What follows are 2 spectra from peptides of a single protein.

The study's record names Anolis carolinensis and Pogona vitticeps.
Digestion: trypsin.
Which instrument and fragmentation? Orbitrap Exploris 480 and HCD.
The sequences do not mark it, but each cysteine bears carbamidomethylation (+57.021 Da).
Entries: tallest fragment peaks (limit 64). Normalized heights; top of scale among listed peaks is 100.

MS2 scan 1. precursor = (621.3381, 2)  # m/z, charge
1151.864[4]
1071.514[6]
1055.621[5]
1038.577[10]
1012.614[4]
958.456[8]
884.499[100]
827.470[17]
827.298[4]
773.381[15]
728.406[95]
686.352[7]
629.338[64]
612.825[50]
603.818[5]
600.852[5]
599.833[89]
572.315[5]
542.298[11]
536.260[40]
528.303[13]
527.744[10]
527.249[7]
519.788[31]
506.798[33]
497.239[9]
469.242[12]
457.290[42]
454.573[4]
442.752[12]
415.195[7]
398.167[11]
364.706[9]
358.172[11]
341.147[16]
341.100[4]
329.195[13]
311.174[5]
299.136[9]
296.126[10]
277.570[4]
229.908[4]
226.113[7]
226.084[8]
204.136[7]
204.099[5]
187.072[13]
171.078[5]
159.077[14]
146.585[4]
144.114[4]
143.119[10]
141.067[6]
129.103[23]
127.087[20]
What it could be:
#1 GEK[+43.0058]GVVGDKGPR (strong, 90%)
Labelled peaks:
884.50,y9
728.41,y7
629.34,y6
612.83,precursor-NH3 2+
457.29,y4
519.79,y10-NH3 2+
827.47,y8
341.15,b3-NH3
159.08,a2
329.20,y3
528.30,y10 2+
187.07,b2
442.75,y9 2+
358.17,b3
398.17,b4-NH3
1038.58,y10-NH3
364.71,y7 2+
497.24,b5-NH3
415.20,b4
572.32,y5

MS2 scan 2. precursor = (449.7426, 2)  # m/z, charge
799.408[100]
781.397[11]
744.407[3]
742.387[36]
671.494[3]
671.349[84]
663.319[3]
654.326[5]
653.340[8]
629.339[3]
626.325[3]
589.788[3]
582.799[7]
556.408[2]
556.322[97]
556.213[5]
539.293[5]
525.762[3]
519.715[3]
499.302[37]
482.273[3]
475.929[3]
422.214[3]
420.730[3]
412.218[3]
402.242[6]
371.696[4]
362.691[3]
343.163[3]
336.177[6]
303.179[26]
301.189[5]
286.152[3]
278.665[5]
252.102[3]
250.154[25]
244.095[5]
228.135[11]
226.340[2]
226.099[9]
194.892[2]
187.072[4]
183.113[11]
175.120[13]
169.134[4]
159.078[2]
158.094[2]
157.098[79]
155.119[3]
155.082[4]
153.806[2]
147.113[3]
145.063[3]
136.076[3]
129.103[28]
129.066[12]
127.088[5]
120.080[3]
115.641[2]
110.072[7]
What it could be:
#1 VGAN[+0.9840]GPVGAR (very strong, 99%)
Labelled peaks:
799.41,y9
556.32,y6
671.35,y7
157.10,b2
499.30,y5
742.39,y8
129.10,a2
303.18,y3
250.15,y5 2+
175.12,y1
129.07,GA internal
228.14,b3
336.18,y7 2+
654.33,y7-NH3
278.67,y6 2+
539.29,y6-NH3
127.09,GP-CO internal
244.10,GAN[+0.9840] internal
371.70,y8 2+
155.08,GP internal
187.07,AN[+0.9840] internal
343.16,b4
482.27,y5-NH3
286.15,y3-NH3
159.08,AN[+0.9840]-CO internal
158.09,y1-NH3

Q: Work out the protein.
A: Collagen alpha-2(I) chain (COL1A2, A0ABM5GML4, Pogona vitticeps).

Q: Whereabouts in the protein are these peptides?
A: VGANGPVGAR (206-215), GEKGVVGDKGPR (987-998).

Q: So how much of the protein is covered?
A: A total of 22 of 1345 residues (2%).